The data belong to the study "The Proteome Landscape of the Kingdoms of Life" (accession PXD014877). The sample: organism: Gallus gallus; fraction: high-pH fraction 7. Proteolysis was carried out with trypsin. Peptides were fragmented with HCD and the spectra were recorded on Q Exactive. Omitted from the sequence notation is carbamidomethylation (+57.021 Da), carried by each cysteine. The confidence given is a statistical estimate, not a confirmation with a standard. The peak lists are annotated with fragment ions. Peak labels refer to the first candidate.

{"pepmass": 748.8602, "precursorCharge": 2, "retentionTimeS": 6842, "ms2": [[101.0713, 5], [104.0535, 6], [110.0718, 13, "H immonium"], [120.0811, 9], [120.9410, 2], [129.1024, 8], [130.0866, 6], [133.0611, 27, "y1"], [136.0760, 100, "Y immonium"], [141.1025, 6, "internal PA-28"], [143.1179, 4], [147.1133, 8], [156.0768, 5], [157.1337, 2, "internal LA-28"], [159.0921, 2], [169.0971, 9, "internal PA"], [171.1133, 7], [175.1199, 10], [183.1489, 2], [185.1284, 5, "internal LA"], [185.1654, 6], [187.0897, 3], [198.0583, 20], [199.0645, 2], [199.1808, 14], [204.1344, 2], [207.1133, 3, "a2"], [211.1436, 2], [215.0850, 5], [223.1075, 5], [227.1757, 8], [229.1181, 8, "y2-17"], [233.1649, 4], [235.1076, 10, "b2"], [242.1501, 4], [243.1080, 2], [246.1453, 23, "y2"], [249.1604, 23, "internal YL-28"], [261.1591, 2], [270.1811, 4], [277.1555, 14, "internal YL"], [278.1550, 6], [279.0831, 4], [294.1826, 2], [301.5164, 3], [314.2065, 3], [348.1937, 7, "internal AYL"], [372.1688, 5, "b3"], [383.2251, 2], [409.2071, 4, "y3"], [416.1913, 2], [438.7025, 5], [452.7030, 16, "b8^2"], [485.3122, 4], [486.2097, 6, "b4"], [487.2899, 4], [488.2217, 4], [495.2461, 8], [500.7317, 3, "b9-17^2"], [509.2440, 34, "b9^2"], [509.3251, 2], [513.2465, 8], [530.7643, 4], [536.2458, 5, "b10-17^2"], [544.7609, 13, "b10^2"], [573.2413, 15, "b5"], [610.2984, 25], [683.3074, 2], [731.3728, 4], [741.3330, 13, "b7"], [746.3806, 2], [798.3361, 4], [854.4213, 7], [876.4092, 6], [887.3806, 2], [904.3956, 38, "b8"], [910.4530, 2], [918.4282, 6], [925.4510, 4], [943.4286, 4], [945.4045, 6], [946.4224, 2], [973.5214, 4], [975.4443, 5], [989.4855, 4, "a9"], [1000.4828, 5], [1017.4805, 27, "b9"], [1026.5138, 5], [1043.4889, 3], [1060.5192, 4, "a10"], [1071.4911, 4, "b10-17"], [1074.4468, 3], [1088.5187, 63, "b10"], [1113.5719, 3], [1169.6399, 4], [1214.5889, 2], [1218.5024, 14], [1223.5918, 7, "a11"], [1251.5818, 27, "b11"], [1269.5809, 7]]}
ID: AYHNSPAYLAYIN [confident]
PTMs: none | Formula: C70H97N17O20 | Error: -2.5 ppm | Explained intensity: 61% | Bonds covered: 10 of 12 | Peptide ends: one end was not made by the enzyme | Residues the ladder does not order: A1-Y2, P6-A7